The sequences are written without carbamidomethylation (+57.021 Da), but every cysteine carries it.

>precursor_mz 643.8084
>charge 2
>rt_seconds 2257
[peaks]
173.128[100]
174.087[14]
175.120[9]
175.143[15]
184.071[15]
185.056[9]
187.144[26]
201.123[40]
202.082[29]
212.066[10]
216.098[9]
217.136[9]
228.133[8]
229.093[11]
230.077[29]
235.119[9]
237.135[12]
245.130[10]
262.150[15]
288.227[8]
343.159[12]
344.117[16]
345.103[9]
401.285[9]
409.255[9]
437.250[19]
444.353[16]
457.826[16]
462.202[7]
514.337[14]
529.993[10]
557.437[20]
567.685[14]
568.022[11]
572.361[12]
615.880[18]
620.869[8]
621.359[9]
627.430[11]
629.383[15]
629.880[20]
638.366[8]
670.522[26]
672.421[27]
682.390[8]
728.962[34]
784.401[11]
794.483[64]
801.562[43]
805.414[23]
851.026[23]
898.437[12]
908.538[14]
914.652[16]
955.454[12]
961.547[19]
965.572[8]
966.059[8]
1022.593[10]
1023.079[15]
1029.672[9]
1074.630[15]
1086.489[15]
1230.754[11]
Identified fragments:
* 898.437 = y8
* 955.454 = y9
* 1086.489 = y10
* 201.123 = b2
* 173.128 = a2
Peptide: TVMGDFGAFVDK
Assignment confidence: very likely
Formula: C58H87N13O18S
Precursor error: +0.8 ppm
Matched intensity: 16%
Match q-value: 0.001
Protein: Albumin (ALB, M3YD14)
Stretches of unproven order: T1-V2, D5-K12

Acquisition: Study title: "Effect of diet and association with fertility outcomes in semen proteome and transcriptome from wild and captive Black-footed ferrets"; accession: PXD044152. Taxonomy: Mustela nigripes. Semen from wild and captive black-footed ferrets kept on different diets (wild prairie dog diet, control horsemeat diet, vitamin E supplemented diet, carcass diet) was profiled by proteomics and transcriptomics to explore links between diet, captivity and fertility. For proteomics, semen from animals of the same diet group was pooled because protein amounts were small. Recorded for this sample: material: semen (pooled by diet group); method: C18 nanoLC 60 min, Orbitrap Exploris 480, data-dependent acquisition. Enzyme used for proteolysis: trypsin.